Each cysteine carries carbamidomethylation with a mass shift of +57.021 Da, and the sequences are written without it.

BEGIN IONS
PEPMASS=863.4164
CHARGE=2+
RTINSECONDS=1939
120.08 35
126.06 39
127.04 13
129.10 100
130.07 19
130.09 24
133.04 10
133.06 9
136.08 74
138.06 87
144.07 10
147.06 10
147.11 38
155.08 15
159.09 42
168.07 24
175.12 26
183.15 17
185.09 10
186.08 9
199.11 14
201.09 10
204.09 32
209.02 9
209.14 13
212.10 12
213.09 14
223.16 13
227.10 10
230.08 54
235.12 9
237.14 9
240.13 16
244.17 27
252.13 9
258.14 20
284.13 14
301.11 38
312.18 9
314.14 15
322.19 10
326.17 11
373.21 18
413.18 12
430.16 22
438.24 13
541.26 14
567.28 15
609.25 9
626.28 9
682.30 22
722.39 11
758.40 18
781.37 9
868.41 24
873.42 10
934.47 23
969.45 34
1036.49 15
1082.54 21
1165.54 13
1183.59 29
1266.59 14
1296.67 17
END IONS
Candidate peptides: {"DNAELTLTSVDEYQK": "99%"}
PTMs: none | Mass error: +4.5 ppm | Explained intensity: 42% | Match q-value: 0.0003 | Measured neutral mass: 1724.818 Da
Ions assigned: 147.11 = y1 | 438.24 = y3 | 567.28 = y4 | 682.30 = y5 | 781.37 = y6 | 868.41 = y7 | 969.45 = y8 | 1082.54 = y9 | 1183.59 = y10 | 1296.67 = y11 | 230.08 = b2 | 301.11 = b3 | 430.16 = b4 | 129.10 = y1-18 | 130.09 = y1-17 | 258.14 = y2-17 | 626.28 = b6-18 | 136.08 = immonium Y

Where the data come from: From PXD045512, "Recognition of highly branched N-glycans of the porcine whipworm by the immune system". Organism(s): Trichuris suis. The proteins had been digested by trypsin. Measurements were performed with Q Exactive as the instrument.